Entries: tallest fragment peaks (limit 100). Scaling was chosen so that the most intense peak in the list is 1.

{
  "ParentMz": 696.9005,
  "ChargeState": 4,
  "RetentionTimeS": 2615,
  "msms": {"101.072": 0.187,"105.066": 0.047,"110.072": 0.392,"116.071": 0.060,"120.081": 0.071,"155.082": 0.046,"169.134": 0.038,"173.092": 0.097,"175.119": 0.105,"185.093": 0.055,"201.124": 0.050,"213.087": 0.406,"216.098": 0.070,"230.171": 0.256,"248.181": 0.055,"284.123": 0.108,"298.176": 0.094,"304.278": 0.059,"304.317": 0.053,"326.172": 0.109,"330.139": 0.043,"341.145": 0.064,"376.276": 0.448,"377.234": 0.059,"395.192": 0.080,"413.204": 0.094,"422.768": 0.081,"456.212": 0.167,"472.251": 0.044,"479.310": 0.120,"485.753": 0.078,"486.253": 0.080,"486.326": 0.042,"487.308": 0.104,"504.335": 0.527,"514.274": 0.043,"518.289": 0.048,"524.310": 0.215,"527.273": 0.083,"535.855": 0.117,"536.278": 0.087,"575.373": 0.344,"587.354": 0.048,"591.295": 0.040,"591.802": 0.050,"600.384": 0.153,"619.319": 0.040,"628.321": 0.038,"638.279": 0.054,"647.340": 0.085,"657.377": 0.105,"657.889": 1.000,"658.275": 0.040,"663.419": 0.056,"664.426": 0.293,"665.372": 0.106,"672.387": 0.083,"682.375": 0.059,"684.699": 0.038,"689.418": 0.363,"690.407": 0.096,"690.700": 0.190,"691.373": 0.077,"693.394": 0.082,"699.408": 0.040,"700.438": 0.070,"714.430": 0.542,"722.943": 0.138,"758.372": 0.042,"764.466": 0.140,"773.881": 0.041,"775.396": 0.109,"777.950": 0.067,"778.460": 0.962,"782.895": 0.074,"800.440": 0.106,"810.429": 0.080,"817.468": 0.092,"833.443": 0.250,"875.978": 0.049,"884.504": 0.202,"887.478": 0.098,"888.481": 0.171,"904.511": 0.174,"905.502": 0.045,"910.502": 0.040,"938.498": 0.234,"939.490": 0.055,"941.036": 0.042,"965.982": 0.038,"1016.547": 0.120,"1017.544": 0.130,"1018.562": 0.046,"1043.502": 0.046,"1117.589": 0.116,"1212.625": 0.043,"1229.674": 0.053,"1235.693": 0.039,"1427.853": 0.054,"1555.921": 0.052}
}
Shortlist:
1. [TMT6plex]-K[TMT6plex]QELIEDLQPDISQNAQK[TMT6plex]	secure, 99%
PTMs: a TMT 6/10/11-plex tag on the N-terminus, a TMT 6/10/11-plex tag on K1 and a TMT 6/10/11-plex tag on K18 | Elemental formula: C113[13C]12H209N28[15N]3O39 | Calculated mass: 2783.5638 Da | Bonds covered: 14 of 17 | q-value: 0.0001 | Observed mass: 2783.573 Da | Residues whose order the peaks leave open: K1-E3, P10-D11
Marked peaks: {"immonium Q": 101.07, "PD-CO internal": 185.09, "IS internal": 201.12, "PD internal": 213.09, "SQ internal": 216.10, "whole tag": 230.17, "PDI internal": 326.17, "SQN internal": 330.14, "QPD internal": 341.15, "y1": 376.28, "PDIS internal": 413.20, "b3++": 422.77, "b4++": 479.31, "y2-H2O": 486.33, "y2-NH3": 487.31, "y2": 504.34, "b5++": 535.86, "y3": 575.37, "b6++": 600.38, "b7++": 657.89, "y4-NH3": 672.39, "y4": 689.42, "b8++": 714.43, "b9++": 778.46, "y5-NH3": 800.44, "y5": 817.47, "b11-NH3++": 875.98, "b11++": 884.50, "y6-NH3": 887.48, "y6": 904.51, "b12++": 941.04, "y9-NH3": 1212.63, "y9": 1229.67, "b8": 1427.85, "b9": 1555.92}
Likely co-fragmented peptide: [TMT6plex]-FFPPDHTQLQEELTR (3+, m/z 696.37): y1 175.12, b2 524.31, y5 647.34, y6 775.40, b5 833.44, y7 888.48, y9 1117.59

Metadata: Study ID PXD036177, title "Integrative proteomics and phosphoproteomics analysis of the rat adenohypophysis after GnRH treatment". Source organism: Rattus norvegicus. Experimental condition: material: adenohypophysis; multiplexed conditions: negative control and GnRH (gonadorelin) treated. Proteolysis: trypsin. The fragmentation method was HCD, and the measurements were made on Q Exactive HF.